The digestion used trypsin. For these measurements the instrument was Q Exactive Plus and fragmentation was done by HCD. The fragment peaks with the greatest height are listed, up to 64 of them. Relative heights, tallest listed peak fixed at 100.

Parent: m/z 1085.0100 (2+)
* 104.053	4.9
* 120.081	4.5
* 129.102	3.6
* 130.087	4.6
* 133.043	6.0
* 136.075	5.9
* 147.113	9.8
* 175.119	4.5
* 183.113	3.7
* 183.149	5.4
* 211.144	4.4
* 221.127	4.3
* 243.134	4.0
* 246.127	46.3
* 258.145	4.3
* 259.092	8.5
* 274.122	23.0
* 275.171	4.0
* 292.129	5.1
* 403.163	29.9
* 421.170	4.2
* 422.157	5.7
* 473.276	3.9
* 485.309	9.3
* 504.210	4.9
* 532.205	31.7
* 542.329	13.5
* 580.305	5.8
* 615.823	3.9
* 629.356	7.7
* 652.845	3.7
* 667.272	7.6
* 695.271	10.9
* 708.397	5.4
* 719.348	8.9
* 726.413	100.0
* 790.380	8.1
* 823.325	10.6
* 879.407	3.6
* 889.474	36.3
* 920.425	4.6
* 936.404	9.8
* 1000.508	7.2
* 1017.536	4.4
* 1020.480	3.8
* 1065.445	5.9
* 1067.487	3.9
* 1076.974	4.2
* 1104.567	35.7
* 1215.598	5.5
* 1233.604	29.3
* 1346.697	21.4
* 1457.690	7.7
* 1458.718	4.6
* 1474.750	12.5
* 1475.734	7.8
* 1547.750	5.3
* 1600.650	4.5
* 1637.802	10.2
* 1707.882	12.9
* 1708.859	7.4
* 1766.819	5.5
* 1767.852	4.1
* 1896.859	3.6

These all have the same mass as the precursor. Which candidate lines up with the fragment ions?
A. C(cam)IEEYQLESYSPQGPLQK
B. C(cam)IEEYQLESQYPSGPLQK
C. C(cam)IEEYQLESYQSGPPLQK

B, which is C(cam)IEEYQLESQYPSGPLQK. Matching b and y ions: 17 for A, 20 for B and 17 for C.

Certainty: 0.99
Peak annotations: y_1 147.113; y_2 275.171; y_4 485.309; y_5 542.329; y_6 629.356; y_7 726.413; y_8 889.474; y_9 1017.536; y_10 1104.567; y_11 1233.604; y_12 1346.697; y_13 1474.750; y_14 1637.802; b_2 274.122; b_3 403.163; b_4 532.205; b_5 695.271; b_6 823.325; b_7 936.404; b_8 1065.445; y_1-H2O 129.102; y_1-NH3 130.087; y_2-NH3 258.145; y_7-H2O 708.397; y_9-NH3 1000.508; y_11-H2O 1215.598; a_1 133.043; a_2 246.127; a_4 504.210; a_5 667.272; internal-PL-CO 183.149; internal-PL 211.144; internal-IE 243.134; internal-EE 259.092; internal-YQ 292.129; internal-EYQ 421.170; internal-EEY 422.157; internal-PSGPLQ 580.305; Imm-Y 136.075